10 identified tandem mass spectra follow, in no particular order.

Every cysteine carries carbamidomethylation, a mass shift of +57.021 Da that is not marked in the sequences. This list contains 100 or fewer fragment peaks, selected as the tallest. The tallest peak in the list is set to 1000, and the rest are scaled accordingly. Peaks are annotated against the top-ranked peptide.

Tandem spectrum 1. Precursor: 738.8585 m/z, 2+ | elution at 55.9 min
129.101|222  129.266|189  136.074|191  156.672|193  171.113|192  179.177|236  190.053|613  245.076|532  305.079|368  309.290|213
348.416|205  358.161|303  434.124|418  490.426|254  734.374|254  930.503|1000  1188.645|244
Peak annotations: 734.374 = y6, 930.503 = y8 +PV, 190.053 = b1 +(ac)-M(ox), 305.079 = b2 +D, 434.124 = b3 +E, 129.101 = y1-18, 245.076 = int(DE), 358.161 = int(DEL)
Candidate: (ac)-M(ox)DELPVLNSLCK (confidence 0.90)

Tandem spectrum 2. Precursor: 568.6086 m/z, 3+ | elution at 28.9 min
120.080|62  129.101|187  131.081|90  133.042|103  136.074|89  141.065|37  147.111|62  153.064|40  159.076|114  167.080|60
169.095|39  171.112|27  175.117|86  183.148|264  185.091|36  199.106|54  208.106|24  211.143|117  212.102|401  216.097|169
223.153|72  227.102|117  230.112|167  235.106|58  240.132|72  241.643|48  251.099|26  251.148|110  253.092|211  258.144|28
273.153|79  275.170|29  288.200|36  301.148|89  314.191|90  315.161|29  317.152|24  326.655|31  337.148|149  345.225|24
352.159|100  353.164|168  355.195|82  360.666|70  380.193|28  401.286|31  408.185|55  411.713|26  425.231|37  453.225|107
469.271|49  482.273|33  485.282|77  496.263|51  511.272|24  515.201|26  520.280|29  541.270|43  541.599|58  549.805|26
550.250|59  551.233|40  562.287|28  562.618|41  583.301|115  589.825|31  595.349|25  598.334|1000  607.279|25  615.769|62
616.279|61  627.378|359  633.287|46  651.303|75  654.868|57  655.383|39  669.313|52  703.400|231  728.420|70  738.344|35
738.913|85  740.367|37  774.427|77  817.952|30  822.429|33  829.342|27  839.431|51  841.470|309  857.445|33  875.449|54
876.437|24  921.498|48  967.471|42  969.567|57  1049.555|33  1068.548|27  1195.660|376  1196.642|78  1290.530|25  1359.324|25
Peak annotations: 175.117 = y1 +R, 288.200 = y2 +L, 401.286 = y3 +L, 627.378 = y5 +PE, 314.191 = y5^2, 728.420 = y6 +T, 875.449 = y7 +M(ox), 251.148 = b2 +HI, 380.193 = b3 +E, 669.313 = b6 +STT, 829.342 = b7 +C, 857.445 = y7-18, 651.303 = b6-18, 223.153 = a2, 133.042 = C(cam) immonium
Candidate: HIESTTCM(ox)TPELLR (confidence 0.90)

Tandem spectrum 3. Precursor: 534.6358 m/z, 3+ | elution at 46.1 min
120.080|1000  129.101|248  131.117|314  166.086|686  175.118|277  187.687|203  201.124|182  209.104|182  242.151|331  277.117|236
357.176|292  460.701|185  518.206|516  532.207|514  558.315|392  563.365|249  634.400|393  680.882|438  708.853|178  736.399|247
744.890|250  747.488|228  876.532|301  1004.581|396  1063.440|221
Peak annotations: 175.118 = y1 +R, 563.365 = y4 +FLK, 634.400 = y5 +A, 747.488 = y6 +I, 876.532 = y7 +E, 1004.581 = y8 +Q, 680.882 = y11^2 +DLQ, 242.151 = b2 +IQ, 357.176 = b3 +D, 558.315 = y9-17^2, 736.399 = y12-17^2, 120.080 = F immonium
Candidate: IQDLQQEIAFLKR (confidence 0.99)

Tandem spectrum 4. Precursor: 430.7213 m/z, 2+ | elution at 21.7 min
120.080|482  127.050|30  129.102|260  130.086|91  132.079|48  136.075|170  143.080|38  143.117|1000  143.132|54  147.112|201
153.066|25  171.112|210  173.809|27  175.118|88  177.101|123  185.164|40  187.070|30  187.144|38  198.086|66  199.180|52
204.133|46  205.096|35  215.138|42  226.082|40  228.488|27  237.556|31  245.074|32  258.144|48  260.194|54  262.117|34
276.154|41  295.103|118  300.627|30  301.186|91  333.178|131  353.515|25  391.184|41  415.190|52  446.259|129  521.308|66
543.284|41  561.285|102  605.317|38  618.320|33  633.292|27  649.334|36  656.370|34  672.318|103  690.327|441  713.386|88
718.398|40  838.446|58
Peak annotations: 147.112 = y1 +K, 276.154 = y2 +E, 333.178 = y3 +G, 446.259 = y4 +L, 561.285 = y5 +D, 690.327 = y6 +E, 171.112 = b2 +GI, 129.102 = y1-18, 130.086 = y1-17, 258.144 = y2-18, 672.318 = y6-18, 143.117 = a2, 187.070 = int(GE), 245.074 = int(ED)
Candidate: GIEDLGEK (confidence 0.99)

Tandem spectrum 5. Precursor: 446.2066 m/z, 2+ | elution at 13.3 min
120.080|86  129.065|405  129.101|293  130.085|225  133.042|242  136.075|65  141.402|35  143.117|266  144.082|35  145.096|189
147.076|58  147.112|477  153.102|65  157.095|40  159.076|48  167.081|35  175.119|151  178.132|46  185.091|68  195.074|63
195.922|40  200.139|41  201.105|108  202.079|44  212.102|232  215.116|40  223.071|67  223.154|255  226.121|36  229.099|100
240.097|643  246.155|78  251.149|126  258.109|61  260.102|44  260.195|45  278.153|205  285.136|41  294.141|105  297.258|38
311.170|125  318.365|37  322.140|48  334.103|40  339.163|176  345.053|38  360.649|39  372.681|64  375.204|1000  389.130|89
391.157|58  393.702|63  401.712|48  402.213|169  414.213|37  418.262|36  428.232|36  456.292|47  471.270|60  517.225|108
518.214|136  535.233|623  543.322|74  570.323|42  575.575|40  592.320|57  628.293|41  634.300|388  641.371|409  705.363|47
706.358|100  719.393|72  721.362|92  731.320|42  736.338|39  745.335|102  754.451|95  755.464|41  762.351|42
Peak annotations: 147.112 = y1 +K, 278.153 = y2 +M, 375.204 = y3 +P, 535.233 = y4 +C, 634.300 = y5 +V, 762.351 = y6 +Q, 258.109 = b2 +EQ, 129.101 = y1-18, 130.085 = y1-17, 517.225 = y4-18, 518.214 = y4-17, 745.335 = y6-17, 240.097 = b2-18, 339.163 = b3-18, 201.105 = int(PM-28), 229.099 = int(PM), 389.130 = int(CPM), 133.042 = C(cam) immonium
Candidate: EQVCPMK (confidence 0.99)

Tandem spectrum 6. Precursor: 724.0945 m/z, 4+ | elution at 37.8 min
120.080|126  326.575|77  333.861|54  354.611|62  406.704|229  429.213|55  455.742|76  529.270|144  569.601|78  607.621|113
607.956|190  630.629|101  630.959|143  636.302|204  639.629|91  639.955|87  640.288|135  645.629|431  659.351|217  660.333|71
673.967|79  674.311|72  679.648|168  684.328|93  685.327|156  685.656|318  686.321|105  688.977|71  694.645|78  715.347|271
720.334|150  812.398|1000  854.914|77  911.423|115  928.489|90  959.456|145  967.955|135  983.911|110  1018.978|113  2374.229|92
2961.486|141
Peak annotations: 529.270 = y4, 715.347 = y5 +W, 812.398 = y6 +P, 406.704 = y6^2, 959.456 = y7 +F, 1018.978 = y17^2, 679.648 = y17^3, 659.351 = b5, 928.489 = b8 +PTA, 569.601 = b15^3, 607.621 = b16^3 +N, 967.955 = b17^2 +N, 645.629 = b17^3, 694.645 = b18^3 +F, 455.742 = b8-18^2, 120.080 = F immonium, 607.956 = b16^3 M+1
Candidate: RPIYEPTAENGHFGHNNFPWEQPR (confidence 0.90)

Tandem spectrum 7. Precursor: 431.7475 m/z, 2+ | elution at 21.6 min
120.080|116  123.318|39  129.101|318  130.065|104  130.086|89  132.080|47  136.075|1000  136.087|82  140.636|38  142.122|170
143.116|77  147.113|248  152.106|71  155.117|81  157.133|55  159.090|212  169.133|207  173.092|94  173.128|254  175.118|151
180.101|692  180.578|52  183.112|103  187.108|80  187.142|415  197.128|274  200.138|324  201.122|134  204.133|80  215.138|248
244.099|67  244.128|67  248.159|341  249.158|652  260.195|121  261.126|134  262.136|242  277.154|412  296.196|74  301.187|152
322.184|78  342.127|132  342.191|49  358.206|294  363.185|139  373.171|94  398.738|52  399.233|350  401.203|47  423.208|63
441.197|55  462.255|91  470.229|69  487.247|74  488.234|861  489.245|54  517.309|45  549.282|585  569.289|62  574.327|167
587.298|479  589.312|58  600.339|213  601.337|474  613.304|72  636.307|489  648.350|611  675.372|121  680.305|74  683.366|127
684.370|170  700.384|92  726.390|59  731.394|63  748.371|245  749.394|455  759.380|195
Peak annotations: 147.113 = y1 +K, 248.159 = y2 +T, 363.185 = y3 +D, 462.255 = y4 +V, 549.282 = y5 +S, 648.350 = y6 +V, 749.394 = y7 +T, 215.138 = b2 +LT, 129.101 = y1-18, 130.086 = y1-17, 731.394 = y7-18, 197.128 = b2-18, 296.196 = b3-18, 187.142 = a2, 401.203 = int(VSVD)
Candidate: LTVSVDTK (confidence 0.99)

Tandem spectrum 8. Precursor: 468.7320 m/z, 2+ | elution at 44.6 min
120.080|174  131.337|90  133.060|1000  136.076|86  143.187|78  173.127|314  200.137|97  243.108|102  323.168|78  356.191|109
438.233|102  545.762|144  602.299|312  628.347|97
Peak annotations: 133.060 = y1 +N, 243.108 = b2 +QN, 356.191 = b3 +I, 438.233 = b4-17, 120.080 = F immonium
Candidate: QNIVFAMN (confidence 0.90)

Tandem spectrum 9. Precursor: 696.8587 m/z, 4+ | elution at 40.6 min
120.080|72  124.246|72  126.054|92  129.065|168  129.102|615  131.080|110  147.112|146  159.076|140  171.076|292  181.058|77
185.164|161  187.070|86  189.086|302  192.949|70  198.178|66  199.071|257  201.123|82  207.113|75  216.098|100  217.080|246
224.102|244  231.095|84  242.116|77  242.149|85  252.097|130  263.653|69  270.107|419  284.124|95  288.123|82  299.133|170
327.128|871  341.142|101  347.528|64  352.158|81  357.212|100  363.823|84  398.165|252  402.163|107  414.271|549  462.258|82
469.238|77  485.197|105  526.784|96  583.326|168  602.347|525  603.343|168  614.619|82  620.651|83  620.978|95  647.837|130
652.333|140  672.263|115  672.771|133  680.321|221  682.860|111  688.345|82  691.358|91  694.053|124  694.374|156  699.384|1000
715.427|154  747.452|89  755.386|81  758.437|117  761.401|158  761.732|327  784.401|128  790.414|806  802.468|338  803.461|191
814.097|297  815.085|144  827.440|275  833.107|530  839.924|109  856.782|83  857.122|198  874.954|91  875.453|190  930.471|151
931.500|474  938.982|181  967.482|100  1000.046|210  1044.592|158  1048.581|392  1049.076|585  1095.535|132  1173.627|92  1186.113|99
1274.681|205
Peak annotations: 147.112 = y1 +K, 414.271 = y4 +PGL, 602.347 = y6 +ST, 715.427 = y7 +I, 802.468 = y8 +S, 931.500 = y9 +E, 1044.592 = y10 +I, 1173.627 = y11 +E, 1274.681 = y12 +T, 758.437 = y14^2 +IK, 1000.046 = y18^2, 1048.581 = y19^2 +P, 699.384 = y19^3, 761.401 = y21^3 +GE, 790.414 = y22^3 +S, 814.097 = y23^3 +A, 833.107 = y24^3 +G, 856.782 = y25^3 +A, 217.080 = b2 +ES, 288.123 = b3 +A, 129.102 = y1-18, 199.071 = b2-18, 270.107 = b3-18, 327.128 = b4-18, 398.165 = b5-18, 485.197 = b6-18, 189.086 = a2, 129.065 = int(AG), 131.080 = int(SA-28), 159.076 = int(SA), 187.070 = int(GE), 201.123 = int(SI), 216.098 = int(SAG), 231.095 = int(TE), 284.124 = int(GEP), 694.374 = int(PPKEEI), 761.732 = y21^3 M+1, 857.122 = y25^3 M+1, 1049.076 = y19^2 M+1
Candidate: ESAGASGEPPKEEIKTEIESISTPGLK (confidence 0.99)

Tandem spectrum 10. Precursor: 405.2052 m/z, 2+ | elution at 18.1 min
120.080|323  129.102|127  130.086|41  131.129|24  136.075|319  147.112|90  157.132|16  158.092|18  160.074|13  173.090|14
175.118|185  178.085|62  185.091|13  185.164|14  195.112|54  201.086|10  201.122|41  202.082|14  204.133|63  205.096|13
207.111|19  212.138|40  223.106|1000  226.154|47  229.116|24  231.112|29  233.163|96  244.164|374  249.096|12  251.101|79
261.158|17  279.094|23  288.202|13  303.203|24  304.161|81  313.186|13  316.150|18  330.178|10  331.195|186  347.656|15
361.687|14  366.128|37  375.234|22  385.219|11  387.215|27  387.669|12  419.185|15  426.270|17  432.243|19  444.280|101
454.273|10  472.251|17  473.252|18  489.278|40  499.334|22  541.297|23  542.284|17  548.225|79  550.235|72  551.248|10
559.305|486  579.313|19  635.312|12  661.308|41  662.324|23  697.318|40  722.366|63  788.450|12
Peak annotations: 147.112 = y1 +K, 244.164 = y2 +P, 331.195 = y3 +S, 444.280 = y4 +I, 559.305 = y5 +D, 722.366 = y6 +Y, 361.687 = y6^2, 251.101 = b2 +SY, 366.128 = b3 +D, 129.102 = y1-18, 130.086 = y1-17, 226.154 = y2-18, 313.186 = y3-18, 426.270 = y4-18, 541.297 = y5-18, 542.284 = y5-17, 223.106 = a2, 185.091 = int(SP), 201.122 = int(IS), 229.116 = int(DI), 279.094 = int(YD), 316.150 = int(DIS), 136.075 = Y immonium
Candidate: SYDISPK (confidence 0.99)

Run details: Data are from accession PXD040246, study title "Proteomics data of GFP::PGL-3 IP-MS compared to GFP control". The origin of the sample is Caenorhabditis elegans. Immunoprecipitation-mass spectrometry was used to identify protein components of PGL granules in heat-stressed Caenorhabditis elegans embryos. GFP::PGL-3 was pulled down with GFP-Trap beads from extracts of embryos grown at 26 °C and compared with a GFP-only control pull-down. Enzymatic digestion was performed using trypsin. Spectra were acquired by HCD fragmentation; the instrument was Orbitrap Exploris 480.